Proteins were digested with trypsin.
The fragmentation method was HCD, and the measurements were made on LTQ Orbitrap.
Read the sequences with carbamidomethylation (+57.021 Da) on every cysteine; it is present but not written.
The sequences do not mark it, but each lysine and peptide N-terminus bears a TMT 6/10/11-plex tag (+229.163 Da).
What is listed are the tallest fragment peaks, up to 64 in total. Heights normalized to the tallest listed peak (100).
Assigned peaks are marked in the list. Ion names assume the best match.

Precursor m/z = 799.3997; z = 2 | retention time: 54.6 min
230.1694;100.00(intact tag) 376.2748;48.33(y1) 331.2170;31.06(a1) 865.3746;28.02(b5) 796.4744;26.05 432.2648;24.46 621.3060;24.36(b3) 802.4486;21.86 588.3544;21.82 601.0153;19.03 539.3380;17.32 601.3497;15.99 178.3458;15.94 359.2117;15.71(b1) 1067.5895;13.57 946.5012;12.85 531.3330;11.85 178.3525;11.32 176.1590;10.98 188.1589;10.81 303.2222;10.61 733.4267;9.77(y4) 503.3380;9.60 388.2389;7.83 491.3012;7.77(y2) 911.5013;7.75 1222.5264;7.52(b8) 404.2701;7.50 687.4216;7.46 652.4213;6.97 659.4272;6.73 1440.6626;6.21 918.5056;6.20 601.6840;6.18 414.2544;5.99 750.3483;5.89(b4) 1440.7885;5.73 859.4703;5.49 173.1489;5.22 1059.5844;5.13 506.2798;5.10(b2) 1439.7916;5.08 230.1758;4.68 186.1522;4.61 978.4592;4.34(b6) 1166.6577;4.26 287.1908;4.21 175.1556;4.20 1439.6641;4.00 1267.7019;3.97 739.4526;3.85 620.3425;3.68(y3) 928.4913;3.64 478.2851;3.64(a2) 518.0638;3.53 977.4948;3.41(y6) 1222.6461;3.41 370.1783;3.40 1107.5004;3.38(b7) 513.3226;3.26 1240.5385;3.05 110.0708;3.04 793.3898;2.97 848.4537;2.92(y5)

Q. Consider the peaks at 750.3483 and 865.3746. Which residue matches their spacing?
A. The separation is 115.0263, consistent with aspartate (D) at residue mass 115.0269.

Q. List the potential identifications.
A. EFDEDLEDK (near certain)
Another precursor seems to contribute: TTVGVDGSLYK (2+), giving b2 432.26, b3 531.33, y2 539.34, b4 588.35, y3 652.42, b5 687.42, y4 739.45, y5 796.47, b6 802.45, b7 859.47, y6 911.50, b8 946.50, b9 1059.58, y8 1067.59, y9 1166.66, b10 1222.65, y10 1267.70